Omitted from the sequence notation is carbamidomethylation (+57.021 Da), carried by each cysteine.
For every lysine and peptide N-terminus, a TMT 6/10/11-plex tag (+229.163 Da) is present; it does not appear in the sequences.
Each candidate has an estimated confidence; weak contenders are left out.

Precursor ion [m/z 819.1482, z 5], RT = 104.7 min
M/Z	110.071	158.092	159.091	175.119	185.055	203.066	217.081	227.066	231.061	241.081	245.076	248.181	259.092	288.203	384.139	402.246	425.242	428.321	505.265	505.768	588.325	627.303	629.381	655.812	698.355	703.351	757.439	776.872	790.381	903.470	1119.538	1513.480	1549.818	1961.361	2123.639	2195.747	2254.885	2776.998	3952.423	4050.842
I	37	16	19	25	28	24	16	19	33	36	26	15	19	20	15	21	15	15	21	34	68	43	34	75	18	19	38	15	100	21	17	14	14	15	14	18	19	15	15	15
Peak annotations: y1 +R at 175.119 | y2 +L at 288.203 | y3 +N at 402.246 | y4 +W at 588.325 | y5 +D at 703.351 | y6 +S at 790.381 | y7 +I at 903.470 | y9 +DT at 1119.538 | b4 at 629.381 | b5 +Q at 757.439 | b7^2+ +HD at 505.265 | b9^2+ +ED at 627.303 | b10^2+ +G at 655.812 | b12^2+ +IE at 776.872 | y1-17 at 158.092 | internal SD-18 at 185.055 | internal SD at 203.066 | internal DT at 217.081 | internal DE-18 at 227.066 | internal DD at 231.061 | internal EE-18 at 241.081 | internal DE at 245.076 | internal EE at 259.092 | imm(H) at 110.071 | imm(W) at 159.091
Proposed sequence: TVAQQHDEDGIEEEDDDDDEIDDDDTISDWNLR (prob. 90%)
PTMs: only the fixed ones
Calculated monoisotopic mass: 4090.6998 Da
Bonds covered: 14 of 32
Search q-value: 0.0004
Observed mass: 4090.705 Da

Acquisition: The analysed material came from Homo sapiens. Protease: trypsin. Measurements were performed with Q Exactive as the instrument.